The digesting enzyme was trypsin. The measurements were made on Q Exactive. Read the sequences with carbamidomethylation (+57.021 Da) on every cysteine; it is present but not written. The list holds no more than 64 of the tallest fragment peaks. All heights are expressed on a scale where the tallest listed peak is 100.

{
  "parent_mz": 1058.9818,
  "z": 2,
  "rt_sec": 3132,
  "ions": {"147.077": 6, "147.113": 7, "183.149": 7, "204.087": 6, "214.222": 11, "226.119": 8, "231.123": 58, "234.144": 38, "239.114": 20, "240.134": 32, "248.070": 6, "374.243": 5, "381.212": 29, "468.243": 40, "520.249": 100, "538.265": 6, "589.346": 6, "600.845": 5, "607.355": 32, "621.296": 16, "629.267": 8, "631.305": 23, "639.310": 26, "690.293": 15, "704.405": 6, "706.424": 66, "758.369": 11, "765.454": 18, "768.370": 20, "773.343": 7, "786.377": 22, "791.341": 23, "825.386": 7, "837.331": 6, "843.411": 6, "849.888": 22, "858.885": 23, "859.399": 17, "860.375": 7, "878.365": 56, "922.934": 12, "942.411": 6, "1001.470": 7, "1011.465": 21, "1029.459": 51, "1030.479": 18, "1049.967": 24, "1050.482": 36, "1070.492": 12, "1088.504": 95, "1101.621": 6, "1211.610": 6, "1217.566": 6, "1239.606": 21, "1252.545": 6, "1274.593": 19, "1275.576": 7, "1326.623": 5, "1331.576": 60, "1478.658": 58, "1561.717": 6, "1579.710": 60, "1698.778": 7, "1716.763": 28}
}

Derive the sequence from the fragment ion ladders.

Precursor at m/z 1058.9818 and 2+, hence neutral mass 2115.949 Da.

y ions, from the C-terminus, starting at water plus a proton (19.018):
y1 147.113: +128.095 = K
y2 234.144: +87.031 = S
y3 381.212: +147.068 = F
y4 468.243: +87.031 = S
y5 631.305: +163.062 = Y
y6 791.341: +160.036 = C(+57.02)
y7 878.365: +87.024 = S
y9 1088.504: +210.139 = a mass that would fit L/I + P
y10 1217.566: +129.062 = E
y 1478.658: +261.092 = a mass that would fit C(+57.02) + T, or F + N, or M(+15.99) + N
y 1579.710: +101.052 = T
y 1716.763: +137.053 = H
Intact peptide (MH+) less the final y ion: 400.19 = an open gap

The b ions, taken from the N-terminus, build up from a proton (1.007):
b 538.265: +537.258 = an open gap
b 639.310: +101.045 = T
b 786.377: +147.067 = F
b 1029.459: +243.082 = a mass that would fit D + Q, or E + N, or G + W
b 1239.606: +210.147 = a mass that would fit L/I + P
b 1326.623: +87.017 = S

Given the precursor mass, the b ion at 786.377 and the y ion at 1217.566 break bonds that are 114.02 apart: an open gap

Partial sequence: {400.19}HTF{114.02}E{210.147}SCYSFSK.

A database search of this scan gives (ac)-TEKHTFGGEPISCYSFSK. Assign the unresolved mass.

The gap of 400.19 is (ac)-TEK, calculated 400.196.
The gap of 114.02 is GG, calculated 114.043.
The gap of 210.147 is PI, calculated 210.137.
Peptide mass: 2115.957 Da (calculated).

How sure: almost certain
Assignments: 147.11 y1, 234.14 y2, 239.11 int HT, 248.07 int SC, 381.21 y3, 468.24 y4, 520.25 b4-H2O, 538.27 b4, 621.30 b5-H2O, 629.27 y11-NH3++, 631.31 y5, 639.31 b5, 768.37 b6-H2O, 786.38 b6, 791.34 y6, 825.39 b7-H2O, 849.89 y15-H2O++, 858.89 y15++, 878.37 y7, 922.93 y16++, 942.41 b16++, 1001.47 a9, 1011.47 b9-H2O, 1029.46 b9, 1049.97 parent-H2O++, 1050.48 parent-NH3++, 1070.49 y9-H2O, 1088.50 y9, 1211.61 a11, 1217.57 y10, 1239.61 b11, 1326.62 b12, 1331.58 y12, 1478.66 y13, 1561.72 y14-H2O, 1579.71 y14, 1698.78 y15-H2O, 1716.76 y15